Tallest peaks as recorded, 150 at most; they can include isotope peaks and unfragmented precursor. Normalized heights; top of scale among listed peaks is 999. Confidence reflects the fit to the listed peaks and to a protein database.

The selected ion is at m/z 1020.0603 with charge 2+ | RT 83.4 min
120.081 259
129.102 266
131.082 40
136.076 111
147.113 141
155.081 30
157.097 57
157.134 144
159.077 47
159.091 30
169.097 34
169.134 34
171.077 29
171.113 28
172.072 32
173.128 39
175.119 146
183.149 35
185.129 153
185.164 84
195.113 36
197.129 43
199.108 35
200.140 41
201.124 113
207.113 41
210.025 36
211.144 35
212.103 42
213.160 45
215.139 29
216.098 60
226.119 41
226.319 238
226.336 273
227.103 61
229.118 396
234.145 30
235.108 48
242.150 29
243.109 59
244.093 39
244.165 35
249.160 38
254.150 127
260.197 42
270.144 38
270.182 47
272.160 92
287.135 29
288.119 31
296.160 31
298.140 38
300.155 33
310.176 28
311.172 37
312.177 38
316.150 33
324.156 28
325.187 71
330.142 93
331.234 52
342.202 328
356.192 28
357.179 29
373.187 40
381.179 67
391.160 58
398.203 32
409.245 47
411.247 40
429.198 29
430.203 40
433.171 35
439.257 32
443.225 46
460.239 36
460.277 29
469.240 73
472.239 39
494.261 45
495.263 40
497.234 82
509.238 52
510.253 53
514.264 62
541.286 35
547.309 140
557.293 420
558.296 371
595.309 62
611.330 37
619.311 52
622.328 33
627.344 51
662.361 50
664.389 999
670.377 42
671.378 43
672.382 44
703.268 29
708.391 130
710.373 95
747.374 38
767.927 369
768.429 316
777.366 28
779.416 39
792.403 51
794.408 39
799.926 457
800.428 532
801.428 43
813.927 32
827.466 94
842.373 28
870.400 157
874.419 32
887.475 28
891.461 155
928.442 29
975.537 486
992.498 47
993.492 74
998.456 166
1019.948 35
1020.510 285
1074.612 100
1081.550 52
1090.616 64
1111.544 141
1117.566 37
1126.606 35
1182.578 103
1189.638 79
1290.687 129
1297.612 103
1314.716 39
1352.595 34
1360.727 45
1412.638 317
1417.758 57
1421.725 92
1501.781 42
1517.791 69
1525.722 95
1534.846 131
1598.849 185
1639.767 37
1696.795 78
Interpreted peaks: {"800.428": "y15(2+)+i", "799.926": "y15(2+)", "229.118": "b2", "767.927": "y15-CH4SO(2+)", "342.202": "b3", "768.429": "y15-CH4SO(2+)+i", "129.102": "y1-H2O", "1598.849": "y15", "891.461": "y8", "147.113": "y1", "1534.846": "y15-CH4SO", "201.124": "a2", "827.466": "y8-CH4SO", "381.179": "y3", "509.238": "y4", "494.261": "y9-NH3(2+)", "1501.781": "y14", "794.408": "y7", "1126.606": "y11-CH4SO", "622.328": "y5"}
Leading candidate: VELVPPTLGEIPTAIQSM[Oxidation]K
Confidence in the match: very high, 99%
Modified residues: oxidation on M18 | Formula: C91H155N21O29S | Theoretical neutral mass: 2038.1020 Da | Error: +2.0 ppm | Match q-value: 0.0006 | Source protein: ATP synthase F(0) complex subunit g, mitochondrial (Atp5mg, Q6PDU7) | Protein's organism: Rattus norvegicus | Residues the ladder does not order: V1-E2, P6-I11, T13-A14, S17-M18

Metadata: Organism: Rattus norvegicus. Proteins were proteolysed with trypsin. Instrument for these spectra: Orbitrap Exploris 480.